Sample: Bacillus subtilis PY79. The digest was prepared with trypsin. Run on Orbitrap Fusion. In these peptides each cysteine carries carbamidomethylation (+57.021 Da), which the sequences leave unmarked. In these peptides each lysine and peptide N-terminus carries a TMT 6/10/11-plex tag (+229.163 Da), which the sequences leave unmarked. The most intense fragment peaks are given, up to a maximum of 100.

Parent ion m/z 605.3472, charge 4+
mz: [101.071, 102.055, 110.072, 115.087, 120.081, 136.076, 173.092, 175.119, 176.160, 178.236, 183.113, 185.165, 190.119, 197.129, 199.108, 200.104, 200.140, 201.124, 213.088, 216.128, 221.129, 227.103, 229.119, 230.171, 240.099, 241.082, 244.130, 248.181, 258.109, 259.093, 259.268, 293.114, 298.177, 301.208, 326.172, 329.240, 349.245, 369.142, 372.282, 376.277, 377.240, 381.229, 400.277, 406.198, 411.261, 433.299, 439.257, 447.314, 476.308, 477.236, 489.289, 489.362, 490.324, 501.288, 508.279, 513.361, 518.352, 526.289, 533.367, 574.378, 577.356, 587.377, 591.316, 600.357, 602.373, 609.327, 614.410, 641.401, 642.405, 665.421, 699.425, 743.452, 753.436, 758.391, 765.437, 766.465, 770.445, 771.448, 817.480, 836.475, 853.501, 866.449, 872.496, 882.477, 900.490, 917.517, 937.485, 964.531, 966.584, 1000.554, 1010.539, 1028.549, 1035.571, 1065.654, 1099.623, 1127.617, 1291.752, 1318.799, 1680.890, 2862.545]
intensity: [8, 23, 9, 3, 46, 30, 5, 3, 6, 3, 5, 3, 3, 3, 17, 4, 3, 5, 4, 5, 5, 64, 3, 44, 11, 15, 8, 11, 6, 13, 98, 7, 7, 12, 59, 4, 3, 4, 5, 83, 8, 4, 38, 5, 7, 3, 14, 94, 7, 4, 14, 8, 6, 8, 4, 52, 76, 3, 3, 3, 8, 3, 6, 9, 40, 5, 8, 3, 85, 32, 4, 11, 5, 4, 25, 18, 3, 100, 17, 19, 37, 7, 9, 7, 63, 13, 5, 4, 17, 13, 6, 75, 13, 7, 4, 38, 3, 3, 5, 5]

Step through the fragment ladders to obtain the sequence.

The 4+ precursor at m/z 605.3472 corresponds to a neutral mass of 2417.360 Da.

Start at 19.018 (water plus a proton) and follow the y series from the C-terminus:
y1 376.277: +357.259 = K(+229.16)
y2 447.314: +71.037 = A
y3 518.352: +71.038 = A
y4 665.421: +147.069 = F
y5 766.465: +101.044 = T
y6 853.501: +87.036 = S
y7 966.584: +113.083 = L/I
y8 1065.654: +99.070 = V
y10 1291.752: +226.098 = a mass that would fit E + P
Delta mass, final y ion to intact peptide (MH+): 1126.61 = a gap, left open

b series, N-terminal residue first, counted from a proton (1.007):
b1 301.208: +300.201 = A with the terminal +229.16
b2 400.277: +99.069 = V
b3 513.361: +113.084 = L/I
b4 642.405: +129.044 = E
b5 771.448: +129.043 = E
b6 900.490: +129.042 = E
b7 1028.549: +128.059 = Q
b8 1127.617: +99.068 = V

That gives AVLEEEQV(226.098 Da)VLSTFAAK; these steps do not settle the rest. Each L may be isoleucine.

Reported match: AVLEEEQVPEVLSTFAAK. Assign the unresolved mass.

PE weighs 226.095, for the gap of 226.098.
Its calculated mass is 2417.346 Da, and the precursor gives 2417.360.

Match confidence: highly likely
Assigned peaks: 101.071 (immonium Q), 102.055 (immonium E), 120.081 (immonium F), 183.113 (internal LS-H2O), 197.129 (internal VP), 199.108 (internal PE-CO), 201.124 (internal LS), 227.103 (internal PE), 229.119 (internal EV), 230.171 (tag ion), 240.099 (internal EQ-H2O), 241.082 (internal EE-H2O), 258.109 (internal EQ), 259.093 (internal EE), 301.208 (b1), 326.172 (internal VPE), 372.282 (a2), 376.277 (y1), 400.277 (b2), 439.257 (internal PEVL), 447.314 (y2), 513.361 (b3), 518.352 (y3), 526.289 (internal PEVLS), 614.410 (a4), 642.405 (b4), 665.421 (y4), 743.452 (a5), 753.436 (b5-H2O), 766.465 (y5), 771.448 (b5), 836.475 (y6-NH3), 853.501 (y6), 872.496 (a6), 882.477 (b6-H2O), 900.490 (b6), 966.584 (y7), 1000.554 (a7), 1010.539 (b7-H2O), 1028.549 (b7), 1065.654 (y8), 1099.623 (a8), 1127.617 (b8), 1291.752 (y10)